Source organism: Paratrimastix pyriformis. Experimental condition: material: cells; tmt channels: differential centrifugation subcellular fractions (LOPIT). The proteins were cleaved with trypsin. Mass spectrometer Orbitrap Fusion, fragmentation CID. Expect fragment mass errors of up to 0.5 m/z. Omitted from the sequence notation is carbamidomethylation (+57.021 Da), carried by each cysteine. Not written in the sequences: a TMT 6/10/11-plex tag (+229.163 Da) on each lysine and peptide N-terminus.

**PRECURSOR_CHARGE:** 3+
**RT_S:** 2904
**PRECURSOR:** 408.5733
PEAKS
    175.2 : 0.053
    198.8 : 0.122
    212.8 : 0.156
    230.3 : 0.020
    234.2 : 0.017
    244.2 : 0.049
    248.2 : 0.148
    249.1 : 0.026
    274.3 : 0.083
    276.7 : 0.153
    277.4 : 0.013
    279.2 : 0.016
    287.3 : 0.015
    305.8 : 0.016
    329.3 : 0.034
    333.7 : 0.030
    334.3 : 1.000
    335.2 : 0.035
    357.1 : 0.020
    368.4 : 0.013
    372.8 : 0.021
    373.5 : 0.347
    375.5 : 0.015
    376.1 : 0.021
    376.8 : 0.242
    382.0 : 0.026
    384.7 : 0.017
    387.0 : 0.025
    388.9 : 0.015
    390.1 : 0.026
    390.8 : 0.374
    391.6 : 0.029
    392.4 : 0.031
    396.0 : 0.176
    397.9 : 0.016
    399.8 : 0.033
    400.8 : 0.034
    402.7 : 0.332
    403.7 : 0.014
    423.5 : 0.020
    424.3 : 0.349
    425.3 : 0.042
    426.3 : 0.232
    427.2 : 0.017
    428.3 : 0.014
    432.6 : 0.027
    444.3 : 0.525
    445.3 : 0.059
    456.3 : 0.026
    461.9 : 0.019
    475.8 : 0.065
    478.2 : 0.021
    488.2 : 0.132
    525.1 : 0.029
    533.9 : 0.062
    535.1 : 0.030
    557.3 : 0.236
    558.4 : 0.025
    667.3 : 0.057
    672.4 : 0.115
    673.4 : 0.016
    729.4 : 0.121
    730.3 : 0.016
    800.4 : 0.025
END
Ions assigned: {"175.2": "y1", "274.3": "y2", "373.5": "y3", "444.3": "y4", "557.3": "y5", "672.4": "y6", "729.4": "y7", "800.4": "y8", "400.8": "y8++", "424.3": "b2", "212.8": "b2++", "248.2": "b3++", "276.7": "b4++", "667.3": "b5", "334.3": "b5++", "390.8": "b6++", "475.8": "b8++", "426.3": "b7++ or y4-H2O", "402.7": "p-H2O+++", "425.3": "b2 iso1", "445.3": "y4 iso1", "558.4": "y5 iso1", "673.4": "y6 iso1", "730.3": "y7 iso1"}
Candidate: GHAGDLAVVR (firm)
Modifications: only the fixed ones
Elemental formula: C50[13C]4H91N16[15N]O15
Bond coverage: 8 of 9
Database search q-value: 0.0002
Protein match: Xanthine and CO dehydrogenases maturation factor (PAPYR_7998, A0ABQ8UF04)
Protein's organism: Paratrimastix pyriformis
Measured neutral mass: 1222.698 Da
Order not shown by the fragments: G1-H2